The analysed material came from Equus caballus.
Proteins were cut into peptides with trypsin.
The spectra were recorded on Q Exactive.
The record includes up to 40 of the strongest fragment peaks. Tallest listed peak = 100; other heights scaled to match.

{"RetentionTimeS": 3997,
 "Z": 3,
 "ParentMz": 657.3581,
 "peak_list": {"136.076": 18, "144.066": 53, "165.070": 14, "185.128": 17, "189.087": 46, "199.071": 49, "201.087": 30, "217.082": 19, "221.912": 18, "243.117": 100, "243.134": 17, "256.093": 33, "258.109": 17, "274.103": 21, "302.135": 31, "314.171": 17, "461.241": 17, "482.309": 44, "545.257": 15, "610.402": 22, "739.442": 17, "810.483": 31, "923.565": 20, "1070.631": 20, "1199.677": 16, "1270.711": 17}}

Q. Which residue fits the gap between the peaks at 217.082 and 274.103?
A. The distance between the peaks is 57.021, which fits the residue mass of glycine (G), 57.021.

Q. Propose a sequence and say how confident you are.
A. DTGAELLAEFLAEKPLPR
ID confidence: high, 99%

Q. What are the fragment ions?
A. 482.309 = y4+, 610.402 = y5+, 739.442 = y6+, 810.483 = y7+, 923.565 = y8+, 1070.631 = y9+, 1199.677 = y10+, 1270.711 = y11+, 217.082 = b2+, 274.103 = b3+, 199.071 = b2-H2O+, 256.093 = b3-H2O+, 189.087 = a2+, 185.128 = LA internal, 201.087 = AE internal, 243.134 = EL internal, 258.109 = GAE internal, 314.171 = AEL internal, 461.241 = LAEF internal

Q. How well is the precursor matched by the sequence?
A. Calculated m/z: 657.3580; error: +0.2 ppm.

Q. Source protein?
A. Sulfhydryl oxidase (QSOX1, A0A9L0S1K0), residues 660 to 677.

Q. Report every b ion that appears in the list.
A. b2 and b3.

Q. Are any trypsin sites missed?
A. It has none.